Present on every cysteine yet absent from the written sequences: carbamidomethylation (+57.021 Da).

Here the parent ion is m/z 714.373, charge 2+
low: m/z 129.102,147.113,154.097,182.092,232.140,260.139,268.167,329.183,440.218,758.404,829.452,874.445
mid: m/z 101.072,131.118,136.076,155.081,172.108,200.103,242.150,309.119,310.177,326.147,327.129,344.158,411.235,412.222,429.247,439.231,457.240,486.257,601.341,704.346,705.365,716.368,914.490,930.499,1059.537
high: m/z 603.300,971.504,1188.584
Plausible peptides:
- QASGIPGLTPTEEK | confident
Modifications: none; Formula: C61H102N16O23; Theoretical neutral mass: 1426.7304 Da; Share of listed intensity explained: 64%; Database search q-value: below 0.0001
Explained peaks: 147.113 [y(1)], 603.300 [y(5)], 704.346 [y(6)], 874.445 [y(8)], 971.504 [y(9)], 486.257 [y(9)++], 200.103 [b(2)], 344.158 [b(4)], 457.240 [b(5)], 129.102 [y(1)-H2O], 182.092 [b(2)-H2O], 326.147 [b(4)-H2O], 327.129 [b(4)-NH3], 439.231 [b(5)-H2O], 440.218 [b(5)-NH3], 101.072 [a(1)], 172.108 [a(2)], 429.247 [a(5)], 705.365 [prec-H2O++], 155.081 [int(PG)], 268.167 [int(GIP)], 329.183 [int(ASGI)]

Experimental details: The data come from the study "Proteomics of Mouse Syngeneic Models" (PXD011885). Organism: Mus musculus. Lysis in 100 mM sodium carbonate; 20,000 g pellet as membrane fraction solubilised in RIPA; FASP digestion with trypsin/LysC; nano-LC C18 EASY-Spray column on Q Exactive, label-free (LFQ). The sample: strain: MC38; tumor type: colorectal cancer; extract: membrane-enriched fraction. Protease used: trypsin. How were the spectra acquired? On Q Exactive, using HCD.